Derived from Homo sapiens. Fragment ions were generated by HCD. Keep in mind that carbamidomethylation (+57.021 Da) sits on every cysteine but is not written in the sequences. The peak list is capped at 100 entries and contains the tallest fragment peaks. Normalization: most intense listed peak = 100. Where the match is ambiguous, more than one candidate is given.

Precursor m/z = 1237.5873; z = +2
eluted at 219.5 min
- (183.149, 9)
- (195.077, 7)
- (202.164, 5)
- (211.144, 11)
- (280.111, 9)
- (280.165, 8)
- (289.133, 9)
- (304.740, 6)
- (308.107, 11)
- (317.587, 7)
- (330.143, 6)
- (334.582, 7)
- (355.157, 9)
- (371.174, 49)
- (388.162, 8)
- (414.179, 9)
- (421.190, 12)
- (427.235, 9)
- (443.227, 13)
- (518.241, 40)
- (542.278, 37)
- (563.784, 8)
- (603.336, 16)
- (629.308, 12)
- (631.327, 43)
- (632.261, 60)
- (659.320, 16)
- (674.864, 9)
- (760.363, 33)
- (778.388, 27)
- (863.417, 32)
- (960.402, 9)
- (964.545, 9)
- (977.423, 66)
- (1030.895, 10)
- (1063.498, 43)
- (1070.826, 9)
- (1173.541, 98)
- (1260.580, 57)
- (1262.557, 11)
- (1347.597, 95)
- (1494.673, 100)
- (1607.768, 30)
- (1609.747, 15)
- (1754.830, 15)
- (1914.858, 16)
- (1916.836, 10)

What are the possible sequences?
VSYPLCFIFSSPVGCKPEQQM (confidence 0.99)

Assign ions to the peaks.
mz,ion
1494.673,y13
1173.541,y10
1347.597,y12
977.423,y8
632.261,y5
1260.580,y11
371.174,int. PLC
631.327,int. PLCFI
518.241,int. PLCF
542.278,int. PVGCK
760.363,y6
1607.768,y14
1914.858,y16
1754.830,y15
421.190,int. LCF
308.107,int. CF
211.144,int. PL
280.111,int. CF-CO
960.402,y8-NH3
414.179,int. PVGC
289.133,int. CK
183.149,int. PL-CO

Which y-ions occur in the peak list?
y5, y6, y8, y10, y11, y12, y13, y14, y15 and y16.

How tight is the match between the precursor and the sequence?
Taking 1237.5813 as the calculated m/z, the error equals +4.9 ppm.